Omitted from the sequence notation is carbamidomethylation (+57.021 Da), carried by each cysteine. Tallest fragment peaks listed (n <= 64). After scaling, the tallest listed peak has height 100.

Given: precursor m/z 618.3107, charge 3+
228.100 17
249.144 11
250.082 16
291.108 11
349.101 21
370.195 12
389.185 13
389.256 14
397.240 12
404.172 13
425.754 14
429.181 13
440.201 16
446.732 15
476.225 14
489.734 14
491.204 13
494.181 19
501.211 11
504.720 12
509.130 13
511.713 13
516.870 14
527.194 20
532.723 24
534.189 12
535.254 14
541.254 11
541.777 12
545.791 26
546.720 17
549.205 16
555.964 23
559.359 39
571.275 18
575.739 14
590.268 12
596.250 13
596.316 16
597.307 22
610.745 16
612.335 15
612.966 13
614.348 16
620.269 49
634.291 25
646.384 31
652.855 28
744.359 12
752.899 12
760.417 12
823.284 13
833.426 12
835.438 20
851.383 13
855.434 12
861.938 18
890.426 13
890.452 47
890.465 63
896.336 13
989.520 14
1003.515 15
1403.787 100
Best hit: MGCTVITTVGSNDKIEK
Estimated probability: 99%
Chemical formula: C76H133N21O28S2
Mass error: +1.7 ppm
Cleavages seen: 8 of 16
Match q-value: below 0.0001
Protein match: Alcohol dehydrogenase, zinc-containing (BruAb1_0864, Q57DQ4)
Neutral mass: 1851.910 Da
Stretches of unproven order: M1-C3, S11-K17
Marked peaks: 833.43 is y7, 890.45 is y8, 989.52 is y9, 545.79 is y10 2+, 596.32 is y11 2+, 652.86 is y12 2+, 1403.79 is y13, 349.10 is b3, 614.35 is y5-H2O

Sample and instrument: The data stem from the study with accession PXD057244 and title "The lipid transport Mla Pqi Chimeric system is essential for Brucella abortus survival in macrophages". Taxon: Brucella abortus. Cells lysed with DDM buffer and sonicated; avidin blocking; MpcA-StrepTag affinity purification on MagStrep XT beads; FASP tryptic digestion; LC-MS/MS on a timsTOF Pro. Experimental condition: material: cell lysate; extract: Strep-tag affinity pull-down of MpcA (MagStrep XT beads). The enzyme used for digestion was trypsin. The experiment used timsTOF Pro as its mass spectrometer.